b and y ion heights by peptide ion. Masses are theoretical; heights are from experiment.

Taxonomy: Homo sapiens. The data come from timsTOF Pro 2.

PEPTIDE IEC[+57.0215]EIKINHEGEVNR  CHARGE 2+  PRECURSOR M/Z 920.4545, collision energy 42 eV
[532.2072 100] = b4 | [840.3959 67] = y7 | [954.4388 72] = y8 | [1137.5721 9] = b9 | [1195.6178 72] = y10

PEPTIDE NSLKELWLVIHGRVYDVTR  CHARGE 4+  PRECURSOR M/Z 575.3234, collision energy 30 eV
[375.2350 32] = y3 | [490.2620 37] = y4 | [492.7793 39] = b8 2+ | [551.7913 55] = y9 2+ | [572.3038 22] = b5
[608.3333 95] = y10 2+ | [657.8675 100] = y11 2+ | [685.3879 16] = b6 | [714.4095 36] = y12 2+ | [871.4672 24] = b7
[984.5513 25] = b8

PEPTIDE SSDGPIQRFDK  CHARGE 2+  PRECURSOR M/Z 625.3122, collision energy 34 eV
[262.1397 20] = y2 | [290.0983 30] = b3 | [347.1198 34] = b4 | [409.2082 44] = y3 | [444.1725 58] = b5
[565.3093 100] = y4 | [693.3679 44] = y5 | [806.4519 37] = y6 | [841.4163 44] = b8 | [903.5047 69] = y7
[960.5261 53] = y8 | [988.4847 39] = b9 | [1075.5531 49] = y9 | [1103.5116 75] = b10

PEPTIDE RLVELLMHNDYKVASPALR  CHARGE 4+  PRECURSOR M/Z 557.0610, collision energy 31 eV
[359.2401 41] = y3 | [369.2609 57] = b3 | [421.2664 79] = y8 2+ | [456.2929 47] = y4 | [498.3035 64] = b4
[502.7980 36] = y9 2+ | [543.3250 64] = y5 | [553.8106 49] = b9 2+ | [611.3240 100] = b10 2+ | [611.3875 45] = b5
[614.3621 75] = y6 | [685.8624 54] = y12 2+ | [713.4304 26] = y7 | [724.4716 50] = b6 | [756.9032 74] = b12 2+
[841.5254 31] = y8 | [855.5121 54] = b7 | [992.5710 50] = b8 | [1119.6157 61] = y10 | [1233.6586 45] = y11

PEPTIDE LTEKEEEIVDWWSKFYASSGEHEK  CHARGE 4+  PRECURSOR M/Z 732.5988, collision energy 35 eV
[276.1554 23] = y2 | [344.1816 18] = b3 | [387.1748 29] = y7 2+ | [413.2143 12] = y3 | [422.6934 26] = y8 2+
[430.2058 22] = b7 2+ | [472.2766 21] = b4 | [486.7478 34] = b8 2+ | [504.2251 29] = y9 2+ | [536.2820 31] = b9 2+
[542.2569 23] = y4 | [577.7593 17] = y10 2+ | [593.7955 26] = b10 2+ | [599.2784 24] = y5 | [601.3192 20] = b5
[641.8068 30] = y11 2+ | [685.3228 29] = y12 2+ | [686.3104 22] = y6 | [686.8352 23] = b11 2+ | [730.3618 18] = b6
[773.3424 34] = y7 | [778.3624 23] = y13 2+ | [779.8748 17] = b12 2+ | [823.3909 17] = b13 2+ | [844.3795 36] = y8
[859.4044 100] = b7 | [871.4021 25] = y14 2+ | [928.9155 32] = y15 2+ | [960.9725 21] = b15 2+ | [972.4884 37] = b8
[978.4498 16] = y16 2+ | [1007.4429 26] = y9 | [1034.9918 27] = y17 2+ | [1042.5042 32] = b16 2+ | [1071.5569 35] = b9
[1078.0227 12] = b17 2+ | [1121.5388 28] = b18 2+ | [1154.5112 19] = y10 | [1186.5837 29] = b10 | [1228.5557 24] = y20 2+
[1282.6062 20] = y11 | [1369.6383 18] = y12 | [1372.6631 8] = b11 | [1558.7424 7] = b12

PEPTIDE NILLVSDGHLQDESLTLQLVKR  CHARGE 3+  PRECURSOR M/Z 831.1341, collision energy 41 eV
[228.1343 77] = b2 | [341.2183 37] = b3 | [402.2823 39] = y3 | [454.3024 23] = b4 | [485.8240 5] = y8 2+
[553.3708 55] = b5 | [593.8613 47] = y10 2+ | [640.4028 39] = b6 | [643.4250 46] = y5 | [717.8648 49] = b13 2+
[755.4298 53] = b7 | [756.5090 30] = y6 | [857.5567 33] = y7 | [868.4467 44] = b16 2+ | [868.9863 58] = y15 2+
[926.4998 74] = y16 2+ | [949.5101 29] = b9 | [970.0158 47] = y17 2+ | [970.6408 38] = y8 | [1019.5500 100] = y18 2+
[1045.5601 28] = b19 2+ | [1057.6729 34] = y9 | [1076.0920 72] = y19 2+ | [1132.6340 58] = y20 2+ | [1186.7155 21] = y10
[1190.6528 32] = b11 | [1301.7423 12] = y11 | [1429.8009 17] = y12